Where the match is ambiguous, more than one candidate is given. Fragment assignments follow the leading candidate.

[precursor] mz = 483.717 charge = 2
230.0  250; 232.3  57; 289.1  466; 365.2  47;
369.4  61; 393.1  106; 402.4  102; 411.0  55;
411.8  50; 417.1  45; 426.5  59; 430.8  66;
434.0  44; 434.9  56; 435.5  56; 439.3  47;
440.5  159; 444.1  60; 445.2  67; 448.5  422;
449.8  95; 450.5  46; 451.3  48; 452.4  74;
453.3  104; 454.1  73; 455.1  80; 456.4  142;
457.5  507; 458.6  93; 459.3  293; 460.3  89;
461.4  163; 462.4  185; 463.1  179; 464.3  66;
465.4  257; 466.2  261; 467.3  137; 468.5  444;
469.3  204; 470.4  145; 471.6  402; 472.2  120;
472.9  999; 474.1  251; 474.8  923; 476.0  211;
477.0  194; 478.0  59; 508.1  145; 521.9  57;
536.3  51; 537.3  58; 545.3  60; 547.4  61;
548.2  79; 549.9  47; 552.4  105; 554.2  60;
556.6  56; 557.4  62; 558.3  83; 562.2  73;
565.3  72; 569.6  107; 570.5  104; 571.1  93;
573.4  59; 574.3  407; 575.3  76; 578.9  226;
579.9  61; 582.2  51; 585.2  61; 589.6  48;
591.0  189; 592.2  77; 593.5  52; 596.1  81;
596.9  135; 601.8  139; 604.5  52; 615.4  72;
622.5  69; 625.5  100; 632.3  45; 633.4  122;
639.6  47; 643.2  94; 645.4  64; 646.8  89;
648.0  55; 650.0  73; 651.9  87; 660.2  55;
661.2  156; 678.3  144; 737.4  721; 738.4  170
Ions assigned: {"289.1": "y3 +GGR", "402.4": "y4 +I", "459.3": "y5 +G", "574.3": "y6 +D", "737.4": "y7 +Y", "230.0": "b2 +[Carbamidomethyl]-GD", "393.1": "b3 +Y", "508.1": "b4 +D", "678.3": "b6 +GI", "660.2": "b6-H2O", "365.2": "a3", "474.8": "precursor-H2O++", "460.3": "y5 isotope", "575.3": "y6 isotope", "738.4": "y7 isotope"}
Proposed peptide: [Carbamidomethyl]-GDYDGIGGR
Conf.: 0.50
Other contenders: GD[Carbamidomethyl]YDGIGGR (confidence 0.20); none of these (confidence 0.30)

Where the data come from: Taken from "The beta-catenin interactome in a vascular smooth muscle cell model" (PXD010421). This one is from Rattus norvegicus. Experimental condition: strain: A10 (ATCC CRL-1476); material: aortic vascular smooth muscle cells; medium: high glucose DMEM with 10% fetal bovine serum; treatment: rabbit serum control pull-down; extract: immunoprecipitate eluate. Proteolysis: trypsin. Mass spectrometer LTQ Orbitrap Elite, fragmentation CID. The fragment scans are low resolution (about ±0.5 m/z).